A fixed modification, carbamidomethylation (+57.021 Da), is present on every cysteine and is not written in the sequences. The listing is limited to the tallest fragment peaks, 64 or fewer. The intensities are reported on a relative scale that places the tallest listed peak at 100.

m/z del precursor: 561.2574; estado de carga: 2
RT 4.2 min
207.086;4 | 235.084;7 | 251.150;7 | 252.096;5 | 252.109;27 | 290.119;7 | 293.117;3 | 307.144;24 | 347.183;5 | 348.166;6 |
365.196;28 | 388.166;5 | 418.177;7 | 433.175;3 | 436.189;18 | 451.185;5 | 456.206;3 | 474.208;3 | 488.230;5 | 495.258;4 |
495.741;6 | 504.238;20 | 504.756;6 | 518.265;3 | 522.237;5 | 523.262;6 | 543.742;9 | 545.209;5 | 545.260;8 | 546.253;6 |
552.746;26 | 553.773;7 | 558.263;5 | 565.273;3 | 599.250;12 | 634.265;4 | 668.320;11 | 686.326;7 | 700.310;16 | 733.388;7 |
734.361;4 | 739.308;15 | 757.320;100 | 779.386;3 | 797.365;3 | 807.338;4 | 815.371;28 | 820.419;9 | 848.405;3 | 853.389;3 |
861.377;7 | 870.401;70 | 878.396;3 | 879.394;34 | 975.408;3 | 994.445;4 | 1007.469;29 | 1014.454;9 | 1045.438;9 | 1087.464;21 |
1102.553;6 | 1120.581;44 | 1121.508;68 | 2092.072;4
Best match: NHLGTYECK (65%); or NHIGTYECK (35%)
Fragment assignments, assuming the first: 235.084 -> b2-NH3+, 251.150 -> internal HL, 252.109 -> b2+, 290.119 -> y2-NH3+, 307.144 -> y2+, 347.183 -> b3-H2O+, 348.166 -> b3-NH3+, 365.196 -> b3+, 418.177 -> y3-H2O+, 436.189 -> y3+, 451.185 -> internal GTYE, 504.238 -> y8++, 523.262 -> b5+, 552.746 -> parent-NH3++, 599.250 -> y4+, 668.320 -> b6-H2O+, 686.326 -> b6+, 700.310 -> y5+, 739.308 -> y6-H2O+, 757.320 -> y6+, 797.365 -> b7-H2O+, 815.371 -> b7+, 853.389 -> y7-NH3+, 870.401 -> y7+, 975.408 -> b8+, 1007.469 -> y8+, 1121.508 -> parent+

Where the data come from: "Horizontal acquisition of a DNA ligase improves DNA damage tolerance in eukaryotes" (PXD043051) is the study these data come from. Sample species: Adineta vaga. The proteins were cleaved with trypsin. Which instrument? timsTOF Pro.